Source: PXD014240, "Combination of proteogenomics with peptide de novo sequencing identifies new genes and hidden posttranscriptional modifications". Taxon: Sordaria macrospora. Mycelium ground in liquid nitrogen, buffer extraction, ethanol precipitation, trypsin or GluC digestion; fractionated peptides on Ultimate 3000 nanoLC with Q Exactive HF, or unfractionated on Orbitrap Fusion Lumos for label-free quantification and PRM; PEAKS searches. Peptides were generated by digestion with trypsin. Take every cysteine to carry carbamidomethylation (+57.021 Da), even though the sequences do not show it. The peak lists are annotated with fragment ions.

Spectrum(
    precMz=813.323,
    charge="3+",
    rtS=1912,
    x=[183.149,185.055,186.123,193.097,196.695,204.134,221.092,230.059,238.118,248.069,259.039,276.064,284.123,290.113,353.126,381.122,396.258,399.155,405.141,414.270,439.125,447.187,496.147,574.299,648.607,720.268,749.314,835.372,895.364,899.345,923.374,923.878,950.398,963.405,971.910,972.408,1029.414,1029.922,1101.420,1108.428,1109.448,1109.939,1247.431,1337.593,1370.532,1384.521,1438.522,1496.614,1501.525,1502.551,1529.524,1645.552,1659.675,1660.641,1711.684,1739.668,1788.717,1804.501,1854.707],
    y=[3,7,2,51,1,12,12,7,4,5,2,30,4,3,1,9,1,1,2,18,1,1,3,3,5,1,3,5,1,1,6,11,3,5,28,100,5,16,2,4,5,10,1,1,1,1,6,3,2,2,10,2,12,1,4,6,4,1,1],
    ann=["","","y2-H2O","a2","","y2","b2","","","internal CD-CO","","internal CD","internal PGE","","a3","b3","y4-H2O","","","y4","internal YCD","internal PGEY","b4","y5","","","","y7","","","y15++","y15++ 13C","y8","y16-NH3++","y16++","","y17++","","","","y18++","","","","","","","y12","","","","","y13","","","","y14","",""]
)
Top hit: GYCDPGEYCTERDTCCPIGK, probability 99%
Mods: only the fixed ones; Formula: C98H148N28O37S4; Neutral mass: 2436.947 Da; Order not shown by the fragments: G1-Y2, C9-R12, T14-C15, P17-I18, G19-K20